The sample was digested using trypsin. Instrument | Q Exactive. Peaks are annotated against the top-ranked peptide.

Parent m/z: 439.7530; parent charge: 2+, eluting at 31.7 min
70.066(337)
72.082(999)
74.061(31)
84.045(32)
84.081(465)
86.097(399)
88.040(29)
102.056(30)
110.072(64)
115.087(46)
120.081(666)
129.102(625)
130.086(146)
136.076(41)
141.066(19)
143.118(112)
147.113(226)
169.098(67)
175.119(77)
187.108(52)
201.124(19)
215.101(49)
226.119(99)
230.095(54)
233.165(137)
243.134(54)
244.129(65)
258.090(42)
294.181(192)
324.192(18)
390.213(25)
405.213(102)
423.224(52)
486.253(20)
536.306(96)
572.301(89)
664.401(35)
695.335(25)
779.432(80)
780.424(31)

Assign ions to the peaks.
{"imm V": 72.082, "imm F": 120.081, "y1-H2O": 129.102, "imm K-NH3": 84.081, "imm L/I": 86.097, "y1": 147.113, "y2": 294.181, "y1-NH3": 130.086, "y3-H2O": 405.213, "y4": 536.306, "y6": 779.432, "DK internal": 244.129, "IE internal": 243.134, "y3": 423.224, "a2": 187.108, "b2": 215.101, "y5": 664.401, "imm E-H2O": 84.045, "imm E": 102.056, "imm D": 88.040, "y6²⁺": 390.213, "DKIE internal": 486.253, "y5-NH3²⁺": 324.192}

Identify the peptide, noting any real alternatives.
VDKIEFK
How sure: 99%

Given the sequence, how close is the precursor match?
Computed m/z 439.7527, giving +0.6 ppm error.

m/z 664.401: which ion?
Ion y5 is the peak at m/z 664.401: the last 5 residues (KIEFK), charge 1+.